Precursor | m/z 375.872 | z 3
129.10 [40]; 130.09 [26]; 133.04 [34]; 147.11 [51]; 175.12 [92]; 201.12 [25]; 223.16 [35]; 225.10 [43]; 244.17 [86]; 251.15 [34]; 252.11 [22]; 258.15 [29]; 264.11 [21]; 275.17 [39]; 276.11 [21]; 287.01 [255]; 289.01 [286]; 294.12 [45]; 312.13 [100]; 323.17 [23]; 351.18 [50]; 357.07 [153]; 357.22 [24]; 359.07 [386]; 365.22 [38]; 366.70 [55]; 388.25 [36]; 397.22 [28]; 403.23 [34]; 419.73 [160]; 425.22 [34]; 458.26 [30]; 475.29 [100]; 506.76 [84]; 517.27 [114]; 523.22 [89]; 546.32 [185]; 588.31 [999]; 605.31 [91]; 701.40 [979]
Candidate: LSSHIANVER
Probability: 99%
Other possibilities: none
Formula: C47H80N16O16
Matched intensity: 56%
Measured neutral mass: 1124.594 Da
Order not shown by the fragments: V8-E9
Fragment annotation: [(175.12, "y1"), (201.12, "b2"), (223.16, "int HI-CO"), (225.10, "int SH"), (251.15, "int HI"), (294.12, "int SSH-H2O"), (312.13, "int SSH"), (397.22, "a4"), (403.23, "y3"), (419.73, "y7++"), (425.22, "b4"), (506.76, "y9++"), (517.27, "y4"), (588.31, "y5"), (701.40, "y6")]

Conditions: This sample is of Homo sapiens origin. Sample details: clinical group: ovarian cancer metastasis; extract: ECM enrichment, urea solubilization, trypsin digest. Cleaved with trypsin. Measurements were performed with Q Exactive as the instrument.